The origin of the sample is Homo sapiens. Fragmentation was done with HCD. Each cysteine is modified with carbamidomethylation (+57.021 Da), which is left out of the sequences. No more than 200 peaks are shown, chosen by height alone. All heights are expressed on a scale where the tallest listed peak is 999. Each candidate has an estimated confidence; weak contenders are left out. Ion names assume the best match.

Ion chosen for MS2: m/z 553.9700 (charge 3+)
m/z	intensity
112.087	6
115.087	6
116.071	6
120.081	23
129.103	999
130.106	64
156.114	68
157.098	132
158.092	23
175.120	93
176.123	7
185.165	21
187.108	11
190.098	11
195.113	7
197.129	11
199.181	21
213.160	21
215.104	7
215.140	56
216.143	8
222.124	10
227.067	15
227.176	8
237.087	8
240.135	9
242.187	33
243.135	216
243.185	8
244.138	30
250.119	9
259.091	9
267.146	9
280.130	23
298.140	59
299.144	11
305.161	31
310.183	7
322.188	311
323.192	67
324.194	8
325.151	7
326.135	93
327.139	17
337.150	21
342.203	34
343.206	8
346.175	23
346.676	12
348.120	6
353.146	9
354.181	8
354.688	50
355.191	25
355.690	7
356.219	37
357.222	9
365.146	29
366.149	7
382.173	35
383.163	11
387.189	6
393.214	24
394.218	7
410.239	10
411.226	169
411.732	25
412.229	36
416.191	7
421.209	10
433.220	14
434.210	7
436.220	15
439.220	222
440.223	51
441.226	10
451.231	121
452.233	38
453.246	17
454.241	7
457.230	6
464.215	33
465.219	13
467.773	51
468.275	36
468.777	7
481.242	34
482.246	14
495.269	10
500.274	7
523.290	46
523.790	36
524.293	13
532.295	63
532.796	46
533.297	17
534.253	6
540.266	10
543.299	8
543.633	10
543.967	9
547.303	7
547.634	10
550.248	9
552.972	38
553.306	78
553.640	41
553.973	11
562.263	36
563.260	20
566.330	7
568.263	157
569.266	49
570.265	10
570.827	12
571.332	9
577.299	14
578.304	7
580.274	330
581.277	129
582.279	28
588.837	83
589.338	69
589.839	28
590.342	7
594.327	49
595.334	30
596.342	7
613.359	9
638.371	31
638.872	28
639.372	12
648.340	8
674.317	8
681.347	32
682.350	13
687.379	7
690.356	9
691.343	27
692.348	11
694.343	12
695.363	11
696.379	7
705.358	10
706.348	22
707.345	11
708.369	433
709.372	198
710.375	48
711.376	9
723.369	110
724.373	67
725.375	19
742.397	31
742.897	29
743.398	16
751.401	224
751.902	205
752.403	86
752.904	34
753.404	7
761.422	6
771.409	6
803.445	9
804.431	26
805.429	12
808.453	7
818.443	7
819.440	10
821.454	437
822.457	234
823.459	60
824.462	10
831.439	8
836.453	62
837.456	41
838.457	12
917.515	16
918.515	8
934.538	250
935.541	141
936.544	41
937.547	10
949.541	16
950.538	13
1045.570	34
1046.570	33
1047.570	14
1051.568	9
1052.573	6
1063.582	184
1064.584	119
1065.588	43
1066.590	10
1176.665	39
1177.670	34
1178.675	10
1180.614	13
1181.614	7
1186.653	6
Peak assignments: 175.12 [y(1) +R], 322.19 [y(2) +F], 451.23 [y(3) +E], 580.27 [y(4) +E], 708.37 [y(5) +K], 354.69 [y(5)++], 821.45 [y(6) +L], 411.23 [y(6)++], 934.54 [y(7) +I], 467.77 [y(7)++], 1063.58 [y(8) +E], 532.30 [y(8)++], 1176.67 [y(9) +L], 588.84 [y(9)++], 638.37 [y(10)++ +V], 158.09 [y(1)-NH3], 305.16 [y(2)-NH3], 433.22 [y(3)-H2O], 562.26 [y(4)-H2O], 690.36 [y(5)-H2O], 691.34 [y(5)-NH3], 346.18 [y(5)-NH3++], 803.45 [y(6)-H2O], 804.43 [y(6)-NH3], 917.52 [y(7)-NH3], 1045.57 [y(8)-H2O], 523.29 [y(8)-H2O++], 751.40 [y(12)-NH3++], 553.97 [p+++], 185.17 [internal-VL-CO], 187.11 [internal-DV-CO], 199.18 [internal-IL-CO], 213.16 [internal-VL], 215.10 [internal-DV], 215.14 [internal-LE-CO], 227.18 [internal-IL], 242.19 [internal-LK], 243.14 [internal-LE], 259.09 [internal-EE], 324.19 [internal-VLE-H2O], 342.20 [internal-VLE], 356.22 [internal-LEI], 387.19 [internal-KEE], 457.23 [internal-DVLE], 500.27 [internal-LKEE], 112.09 [immonium R-NH3], 120.08 [immonium F], 176.12 [y(1) isotope], 216.14 [internal-LE-CO isotope], 244.14 [internal-LE isotope], 323.19 [y(2) isotope], 343.21 [internal-VLE isotope], 346.68 [y(5)-NH3++ isotope], 355.19 [y(5)++ isotope], 355.69 [y(5)++ 2nd isotope], 357.22 [internal-LEI isotope], 411.73 [y(6)++ isotope], 452.23 [y(3) isotope], 468.28 [y(7)++ isotope], 468.78 [y(7)++ 2nd isotope], 523.79 [y(8)-H2O++ isotope], 524.29 [y(8)-H2O++ 2nd isotope], 532.80 [y(8)++ isotope], 533.30 [y(8)++ 2nd isotope], 581.28 [y(4) isotope], 582.28 [y(4) 2nd isotope], 589.34 [y(9)++ isotope], 589.84 [y(9)++ 2nd isotope], 590.34 [y(9)++ 3rd isotope], 638.87 [y(10)++ isotope], 639.37 [y(10)++ 2nd isotope], 692.35 [y(5)-NH3 isotope], 709.37 [y(5) isotope], 710.38 [y(5) 2nd isotope], 711.38 [y(5) 3rd isotope], 751.90 [y(12)-NH3++ isotope], 752.40 [y(12)-NH3++ 2nd isotope], 752.90 [y(12)-NH3++ 3rd isotope], 805.43 [y(6)-NH3 isotope], 822.46 [y(6) isotope], 823.46 [y(6) 2nd isotope], 824.46 [y(6) 3rd isotope], 918.52 [y(7)-NH3 isotope], 935.54 [y(7) isotope], 936.54 [y(7) 2nd isotope], 937.55 [y(7) 3rd isotope], 1046.57 [y(8)-H2O isotope], 1047.57 [y(8)-H2O 2nd isotope], 1064.58 [y(8) isotope], 1065.59 [y(8) 2nd isotope], 1066.59 [y(8) 3rd isotope], 1177.67 [y(9) isotope], 1178.68 [y(9) 2nd isotope]
Proposed sequence: [Acetyl]-VQDVLEILKEEFR
Conf.: 99%
Not ruled out: none in contention
Mods: acetylation on the N-terminus
Formula: C75H122N18O24
Matched intensity: 62%
Source protein: 2-Hydroxyacid oxidase 1 (HAO1, Q9UJM8)
Residues: 329-341
Taxon: Homo sapiens
Residues the ladder does not order: V1-D3